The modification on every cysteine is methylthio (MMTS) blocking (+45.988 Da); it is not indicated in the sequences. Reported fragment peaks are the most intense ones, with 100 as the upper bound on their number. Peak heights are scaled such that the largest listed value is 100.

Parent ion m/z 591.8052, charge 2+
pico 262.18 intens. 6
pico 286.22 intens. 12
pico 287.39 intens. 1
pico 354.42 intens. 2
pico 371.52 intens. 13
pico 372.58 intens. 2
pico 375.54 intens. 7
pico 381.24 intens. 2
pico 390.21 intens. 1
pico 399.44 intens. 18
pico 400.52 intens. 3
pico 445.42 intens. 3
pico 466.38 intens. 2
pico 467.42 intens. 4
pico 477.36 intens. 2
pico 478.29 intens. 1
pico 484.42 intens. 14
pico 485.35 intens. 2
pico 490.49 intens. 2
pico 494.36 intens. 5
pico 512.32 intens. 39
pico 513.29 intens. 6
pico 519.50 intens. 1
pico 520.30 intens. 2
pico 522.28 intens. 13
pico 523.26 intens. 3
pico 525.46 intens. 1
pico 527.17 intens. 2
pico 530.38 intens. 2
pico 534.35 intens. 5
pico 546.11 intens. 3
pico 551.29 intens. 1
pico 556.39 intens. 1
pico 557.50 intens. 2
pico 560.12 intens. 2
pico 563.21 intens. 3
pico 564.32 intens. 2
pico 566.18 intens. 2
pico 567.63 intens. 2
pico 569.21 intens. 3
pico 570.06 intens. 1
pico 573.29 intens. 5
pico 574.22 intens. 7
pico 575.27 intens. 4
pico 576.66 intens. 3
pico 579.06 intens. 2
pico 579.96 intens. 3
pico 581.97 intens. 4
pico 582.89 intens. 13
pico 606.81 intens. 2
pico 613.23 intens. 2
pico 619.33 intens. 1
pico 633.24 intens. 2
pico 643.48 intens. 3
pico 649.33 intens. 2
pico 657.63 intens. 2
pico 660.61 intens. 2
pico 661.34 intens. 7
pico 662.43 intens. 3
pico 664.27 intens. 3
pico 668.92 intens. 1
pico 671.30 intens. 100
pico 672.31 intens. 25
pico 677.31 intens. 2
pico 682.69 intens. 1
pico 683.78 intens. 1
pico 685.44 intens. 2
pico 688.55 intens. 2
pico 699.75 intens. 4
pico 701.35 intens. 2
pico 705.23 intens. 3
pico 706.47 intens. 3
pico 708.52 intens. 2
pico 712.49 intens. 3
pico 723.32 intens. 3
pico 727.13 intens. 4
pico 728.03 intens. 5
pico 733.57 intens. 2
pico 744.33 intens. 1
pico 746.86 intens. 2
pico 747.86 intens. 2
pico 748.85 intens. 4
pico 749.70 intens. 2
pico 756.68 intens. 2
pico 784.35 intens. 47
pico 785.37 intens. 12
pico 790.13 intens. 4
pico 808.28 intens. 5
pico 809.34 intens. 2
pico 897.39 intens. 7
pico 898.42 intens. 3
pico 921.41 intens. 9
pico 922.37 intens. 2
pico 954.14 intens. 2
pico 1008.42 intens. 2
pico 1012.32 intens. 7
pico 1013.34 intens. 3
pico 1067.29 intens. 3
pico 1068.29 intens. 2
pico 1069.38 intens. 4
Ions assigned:
262.18	y2
522.28	y4
671.30	y5
784.35	y6
897.39	y7
286.22	b3
512.32	b5
661.34	b6
808.28	b7
921.41	b8
1008.42	b9
381.24	b4-H2O
494.36	b5-H2O
582.89	precursor-H2O^2+
513.29	b5 13C
523.26	y4 13C
662.43	b6 13C
672.31	y5 13C
785.37	y6 13C
809.34	b7 13C
898.42	y7 13C
922.37	b8 13C
Proposed peptide: LGDLICFLSR
Confidence: 99%
Modified residues: only the fixed ones; Theoretical neutral mass: 1181.5937 Da; Mass error: +1.8 ppm; Species: Bemisia tabaci; Precursor neutral mass: 1181.596 Da; Residues whose order the peaks leave open: L1-D3

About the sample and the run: Sample source (organism): Bemisia tabaci. Protease: trypsin. Instrument: LTQ Orbitrap Velos. Fragments were measured at unit resolution, so match them within 0.5 m/z.